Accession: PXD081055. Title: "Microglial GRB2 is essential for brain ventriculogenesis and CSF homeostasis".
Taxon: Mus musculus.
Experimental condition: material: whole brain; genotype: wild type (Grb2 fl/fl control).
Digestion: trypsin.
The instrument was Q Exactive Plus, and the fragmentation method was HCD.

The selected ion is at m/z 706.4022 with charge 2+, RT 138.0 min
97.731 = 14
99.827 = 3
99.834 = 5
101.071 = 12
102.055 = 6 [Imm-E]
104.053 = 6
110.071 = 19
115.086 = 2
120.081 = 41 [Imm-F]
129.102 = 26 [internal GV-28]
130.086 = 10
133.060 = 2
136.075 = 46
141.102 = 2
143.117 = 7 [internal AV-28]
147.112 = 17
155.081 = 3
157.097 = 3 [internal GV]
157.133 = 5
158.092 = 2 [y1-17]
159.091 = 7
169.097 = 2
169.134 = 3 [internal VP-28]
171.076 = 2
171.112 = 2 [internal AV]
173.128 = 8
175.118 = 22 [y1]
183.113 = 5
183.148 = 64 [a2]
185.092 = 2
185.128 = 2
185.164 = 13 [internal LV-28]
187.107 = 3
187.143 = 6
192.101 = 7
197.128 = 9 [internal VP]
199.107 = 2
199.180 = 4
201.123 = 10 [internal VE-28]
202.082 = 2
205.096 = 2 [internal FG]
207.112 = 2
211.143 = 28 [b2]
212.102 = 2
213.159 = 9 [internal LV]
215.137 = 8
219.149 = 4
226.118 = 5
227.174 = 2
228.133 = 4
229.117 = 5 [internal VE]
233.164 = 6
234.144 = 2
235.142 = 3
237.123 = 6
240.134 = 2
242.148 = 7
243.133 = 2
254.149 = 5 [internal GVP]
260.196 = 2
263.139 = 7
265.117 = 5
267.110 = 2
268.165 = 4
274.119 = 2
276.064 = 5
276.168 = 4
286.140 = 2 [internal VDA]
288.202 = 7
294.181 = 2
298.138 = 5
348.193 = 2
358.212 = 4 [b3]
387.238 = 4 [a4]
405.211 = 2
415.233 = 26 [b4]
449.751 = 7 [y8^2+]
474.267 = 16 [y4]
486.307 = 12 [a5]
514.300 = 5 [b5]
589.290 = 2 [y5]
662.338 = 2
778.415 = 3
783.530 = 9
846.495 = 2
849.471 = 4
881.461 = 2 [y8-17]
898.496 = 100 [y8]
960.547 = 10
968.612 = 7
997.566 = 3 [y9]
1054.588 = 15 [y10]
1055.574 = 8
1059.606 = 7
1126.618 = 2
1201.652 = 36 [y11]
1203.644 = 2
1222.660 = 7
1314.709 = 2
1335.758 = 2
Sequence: PIFGVPLVDAVER
Probability: 0.99
Chemical formula: C66H106N16O18
Monoisotopic mass: 1410.7871 Da
Organism: Mus musculus
Order not fixed by the main ion series: P1-I2, P6-V8, A10-E12